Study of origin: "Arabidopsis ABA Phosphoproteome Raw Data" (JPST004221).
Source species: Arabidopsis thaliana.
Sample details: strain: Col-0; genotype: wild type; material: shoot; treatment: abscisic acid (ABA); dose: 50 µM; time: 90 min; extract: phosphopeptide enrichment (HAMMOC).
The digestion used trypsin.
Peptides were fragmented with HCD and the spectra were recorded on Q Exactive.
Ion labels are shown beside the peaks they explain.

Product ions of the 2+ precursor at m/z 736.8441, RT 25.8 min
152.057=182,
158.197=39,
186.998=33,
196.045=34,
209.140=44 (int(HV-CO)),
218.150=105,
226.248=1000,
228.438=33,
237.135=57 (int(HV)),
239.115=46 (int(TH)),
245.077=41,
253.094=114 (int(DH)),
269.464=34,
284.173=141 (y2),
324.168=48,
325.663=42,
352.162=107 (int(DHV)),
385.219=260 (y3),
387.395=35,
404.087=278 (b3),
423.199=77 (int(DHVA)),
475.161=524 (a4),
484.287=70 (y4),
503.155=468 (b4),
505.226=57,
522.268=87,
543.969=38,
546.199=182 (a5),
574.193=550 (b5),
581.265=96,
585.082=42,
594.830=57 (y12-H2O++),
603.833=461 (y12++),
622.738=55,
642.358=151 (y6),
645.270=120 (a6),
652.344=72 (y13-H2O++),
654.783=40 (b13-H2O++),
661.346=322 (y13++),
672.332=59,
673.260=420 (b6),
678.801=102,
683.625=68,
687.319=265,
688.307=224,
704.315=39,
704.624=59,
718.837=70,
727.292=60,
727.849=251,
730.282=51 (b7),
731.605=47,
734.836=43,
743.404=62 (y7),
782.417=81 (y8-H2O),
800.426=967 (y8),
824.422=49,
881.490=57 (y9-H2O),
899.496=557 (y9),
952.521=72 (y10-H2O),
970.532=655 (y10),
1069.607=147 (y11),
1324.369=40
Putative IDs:
1. C[Trioxidation]DHVAVGTGTVTHK, probability 90%
PTMs: trioxidation on C1; Monoisotopic mass: 1471.6725 Da; Bonds covered: 11 of 13; Protein: Geranylgeranyl diphosphate reductase, chloroplastic (CHLP, Q9CA67); Location: 271-284; Taxon: Arabidopsis thaliana; Residues whose order the peaks leave open: G9-T10, H13-K14